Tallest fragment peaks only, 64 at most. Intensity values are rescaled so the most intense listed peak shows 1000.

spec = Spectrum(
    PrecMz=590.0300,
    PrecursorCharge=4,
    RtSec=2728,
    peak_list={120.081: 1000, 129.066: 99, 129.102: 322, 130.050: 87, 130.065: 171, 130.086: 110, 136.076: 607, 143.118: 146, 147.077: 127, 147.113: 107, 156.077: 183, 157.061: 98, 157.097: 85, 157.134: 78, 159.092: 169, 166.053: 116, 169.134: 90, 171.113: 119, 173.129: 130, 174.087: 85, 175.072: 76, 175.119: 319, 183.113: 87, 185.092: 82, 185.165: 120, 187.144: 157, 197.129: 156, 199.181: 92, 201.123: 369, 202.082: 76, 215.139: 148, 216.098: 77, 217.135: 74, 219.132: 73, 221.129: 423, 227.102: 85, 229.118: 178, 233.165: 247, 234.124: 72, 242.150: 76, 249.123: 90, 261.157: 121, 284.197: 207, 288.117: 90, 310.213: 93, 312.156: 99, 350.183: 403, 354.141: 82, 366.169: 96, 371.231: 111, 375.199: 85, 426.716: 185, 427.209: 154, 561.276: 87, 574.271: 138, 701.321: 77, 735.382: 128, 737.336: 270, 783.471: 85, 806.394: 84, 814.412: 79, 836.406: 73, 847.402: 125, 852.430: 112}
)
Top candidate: NSGDLLM(ox)IDRENFVYFHDR (90%)
PTMs: oxidation on M7
Elemental formula: C103H153N29O33S
Error: +0.1 ppm
Matched intensity: 27%
Cleavages seen: 6 of 18
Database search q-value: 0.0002
From protein: Long-chain fatty acid transport protein 2 (Slc27a2, O35488)
Measured neutral mass: 2356.091 Da
Cleavage: one end was not made by the enzyme
Peak identities: 120.081 = F immonium, 136.076 = Y immonium, 174.087 = a2, 175.119 = y1, 202.082 = b2, 427.209 = y3, 574.271 = y4, 737.336 = y5, 836.406 = y6

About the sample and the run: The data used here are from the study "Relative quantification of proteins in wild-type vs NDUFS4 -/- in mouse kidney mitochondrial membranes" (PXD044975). Taxon: Mus musculus. The sample: material: kidney mitochondrial membranes; genotype: wild type; health: healthy; time: age 4-5 weeks. The peptides result from digestion with trypsin. Mass spectrometer: Q Exactive HF. Fragmentation method: HCD.